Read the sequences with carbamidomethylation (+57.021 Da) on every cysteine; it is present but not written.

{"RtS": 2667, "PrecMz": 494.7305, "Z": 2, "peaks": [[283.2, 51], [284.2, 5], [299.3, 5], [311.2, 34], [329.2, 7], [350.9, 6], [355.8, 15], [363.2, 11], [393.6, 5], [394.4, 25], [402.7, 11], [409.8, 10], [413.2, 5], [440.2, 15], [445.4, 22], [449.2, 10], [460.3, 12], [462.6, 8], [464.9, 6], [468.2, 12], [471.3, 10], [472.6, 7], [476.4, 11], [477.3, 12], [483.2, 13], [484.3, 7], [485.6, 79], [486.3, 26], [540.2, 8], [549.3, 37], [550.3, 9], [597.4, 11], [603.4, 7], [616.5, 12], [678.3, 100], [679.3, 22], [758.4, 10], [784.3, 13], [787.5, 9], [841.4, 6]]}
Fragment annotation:
363.2: y3 +TSR
549.3: y4 +W
678.3: y5 +E
841.4: y6 +Y
311.2: b2 +FY
440.2: b3 +E
283.2: a2
485.6: precursor-H2O++
550.3: y4 iso1
679.3: y5 iso1
Proposed sequence: FYEWTSR (0.95)
Chemical formula: C47H61N11O13
Monoisotopic mass: 987.4450 Da
Taxon: Homo sapiens
Measured neutral mass: 987.446 Da
Specificity: one end was not made by the enzyme

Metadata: Source species: Homo sapiens. Sample details: method: Orbitrap Fusion Lumos, trypsin digest, CID. Cleaved with trypsin. Fragmentation: CID. Fragment masses are of low resolution, good to about 0.5 m/z.